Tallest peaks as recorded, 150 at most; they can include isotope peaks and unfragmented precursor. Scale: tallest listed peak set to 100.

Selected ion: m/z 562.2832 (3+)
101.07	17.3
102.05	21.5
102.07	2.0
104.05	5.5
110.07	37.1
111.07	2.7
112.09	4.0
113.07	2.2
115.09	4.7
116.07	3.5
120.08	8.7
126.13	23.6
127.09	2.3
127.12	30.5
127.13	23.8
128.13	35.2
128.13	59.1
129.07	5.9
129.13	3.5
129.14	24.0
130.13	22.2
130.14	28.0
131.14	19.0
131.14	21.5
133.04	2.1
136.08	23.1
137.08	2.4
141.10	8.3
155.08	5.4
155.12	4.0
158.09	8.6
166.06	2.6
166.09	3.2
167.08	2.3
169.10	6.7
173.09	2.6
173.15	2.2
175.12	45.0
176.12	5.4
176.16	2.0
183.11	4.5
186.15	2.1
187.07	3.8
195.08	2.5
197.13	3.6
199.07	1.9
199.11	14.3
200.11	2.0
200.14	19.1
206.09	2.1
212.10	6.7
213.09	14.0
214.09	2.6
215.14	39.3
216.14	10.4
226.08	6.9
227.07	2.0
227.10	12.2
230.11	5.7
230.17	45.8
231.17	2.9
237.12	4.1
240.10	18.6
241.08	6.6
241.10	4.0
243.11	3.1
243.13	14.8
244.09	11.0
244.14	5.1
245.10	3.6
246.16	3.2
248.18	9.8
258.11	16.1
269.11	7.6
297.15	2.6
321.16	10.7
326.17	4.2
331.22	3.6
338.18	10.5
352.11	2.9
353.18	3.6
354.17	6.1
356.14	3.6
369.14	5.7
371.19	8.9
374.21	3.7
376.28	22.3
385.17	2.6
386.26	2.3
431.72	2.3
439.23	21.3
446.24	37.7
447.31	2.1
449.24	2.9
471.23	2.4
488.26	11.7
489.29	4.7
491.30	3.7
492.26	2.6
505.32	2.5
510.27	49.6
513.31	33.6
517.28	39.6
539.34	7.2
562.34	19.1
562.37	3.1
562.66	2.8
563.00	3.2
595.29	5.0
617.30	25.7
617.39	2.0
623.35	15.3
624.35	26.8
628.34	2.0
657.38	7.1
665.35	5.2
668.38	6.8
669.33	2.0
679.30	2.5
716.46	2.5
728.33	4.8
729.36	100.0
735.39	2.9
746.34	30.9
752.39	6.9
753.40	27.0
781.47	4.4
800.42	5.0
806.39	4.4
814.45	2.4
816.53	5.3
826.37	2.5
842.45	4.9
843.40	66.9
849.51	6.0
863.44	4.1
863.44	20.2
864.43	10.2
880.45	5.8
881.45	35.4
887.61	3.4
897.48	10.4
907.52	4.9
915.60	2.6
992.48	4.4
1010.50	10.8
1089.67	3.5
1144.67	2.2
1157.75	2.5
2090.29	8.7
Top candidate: [TMT6plex]-TDAPDLPEENQAR
Confidence: almost certain
PTMs: a TMT 6/10/11-plex tag on the N-terminus
Molecular formula: C67[13C]4H114N19[15N]O27
Calculated monoisotopic mass: 1683.8267 Da
Backbone bonds with an ion: 11 of 12
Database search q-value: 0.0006
Source protein: Complement C5 (C5, P01031)
Protein positions: 437-449
Taxon: Homo sapiens
Neutral mass: 1683.828 Da
Peak annotations: y1+ = 175.12 | y2+ = 246.16 | y3+ = 374.21 | y4+ = 488.26 | y5+ = 617.30 | y6+ = 746.34 | y7+ = 843.40 | b1+ = 331.22 | b2+ = 446.24 | b3+ = 517.28 | b5+ = 729.36 | b6+ = 842.45 | y1-NH3+ = 158.09 | y4-NH3+ = 471.23 | y6-H2O+ = 728.33 | y7-NH3+ = 826.37 | a3+ = 489.29 | a6+ = 814.45 | int(PDL) = 326.17 | int(PEE) = 356.14 | imm(Q) = 101.07 | imm(E) = 102.05 | imm(R-NH3) = 112.09 | intact tag = 230.17 | reporter ion = 126.13 | reporter ion = 127.12 | reporter ion = 127.13 | reporter ion = 128.13 | reporter ion = 128.13 | reporter ion = 129.13 | reporter ion = 129.14 | reporter ion = 130.13 | reporter ion = 130.14 | reporter ion = 131.14 | reporter ion = 131.14 | imm(Q) M+1 = 102.07 | y1+ M+1 = 176.12 | intact tag M+1 = 231.17

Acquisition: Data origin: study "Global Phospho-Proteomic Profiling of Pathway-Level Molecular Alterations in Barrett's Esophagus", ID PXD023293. Biological source: Homo sapiens. The protease used was trypsin. The spectra were recorded on Q Exactive HF-X. Multiply charged fragments may be listed at their singly charged m/z, since the data were charge-deconvoluted.